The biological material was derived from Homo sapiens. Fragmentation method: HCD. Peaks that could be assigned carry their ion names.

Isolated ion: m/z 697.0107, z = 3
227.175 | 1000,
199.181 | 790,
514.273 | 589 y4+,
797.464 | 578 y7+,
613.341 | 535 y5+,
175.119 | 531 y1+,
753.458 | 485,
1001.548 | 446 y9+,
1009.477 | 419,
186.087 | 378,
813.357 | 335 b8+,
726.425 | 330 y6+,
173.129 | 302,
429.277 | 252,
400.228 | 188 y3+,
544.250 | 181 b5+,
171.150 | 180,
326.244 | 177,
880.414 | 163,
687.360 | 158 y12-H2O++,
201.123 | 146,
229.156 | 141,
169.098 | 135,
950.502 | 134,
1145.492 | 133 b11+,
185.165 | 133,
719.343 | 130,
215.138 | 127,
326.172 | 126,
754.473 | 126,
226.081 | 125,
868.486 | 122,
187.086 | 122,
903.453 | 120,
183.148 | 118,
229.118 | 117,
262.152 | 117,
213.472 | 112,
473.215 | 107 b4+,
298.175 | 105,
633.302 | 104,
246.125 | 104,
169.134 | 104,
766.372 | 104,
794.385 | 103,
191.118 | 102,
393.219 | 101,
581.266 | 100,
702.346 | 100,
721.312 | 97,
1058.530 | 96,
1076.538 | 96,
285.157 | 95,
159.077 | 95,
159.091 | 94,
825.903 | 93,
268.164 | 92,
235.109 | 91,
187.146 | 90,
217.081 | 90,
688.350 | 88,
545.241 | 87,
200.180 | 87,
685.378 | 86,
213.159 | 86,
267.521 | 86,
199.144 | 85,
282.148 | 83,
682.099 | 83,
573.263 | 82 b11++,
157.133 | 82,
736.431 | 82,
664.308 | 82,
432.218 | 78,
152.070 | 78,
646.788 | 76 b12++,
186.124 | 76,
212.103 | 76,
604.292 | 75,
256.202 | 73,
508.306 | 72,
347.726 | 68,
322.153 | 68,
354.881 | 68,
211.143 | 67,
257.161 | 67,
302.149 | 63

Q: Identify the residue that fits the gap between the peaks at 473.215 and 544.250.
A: The match is alanine (A): gap 71.035, residue mass 71.037.

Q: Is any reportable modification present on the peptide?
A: No, there is none to report.

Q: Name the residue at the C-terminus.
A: R, arginine.

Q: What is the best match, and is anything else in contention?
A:
- STHFAPGDFQGFALVNPQR, 99%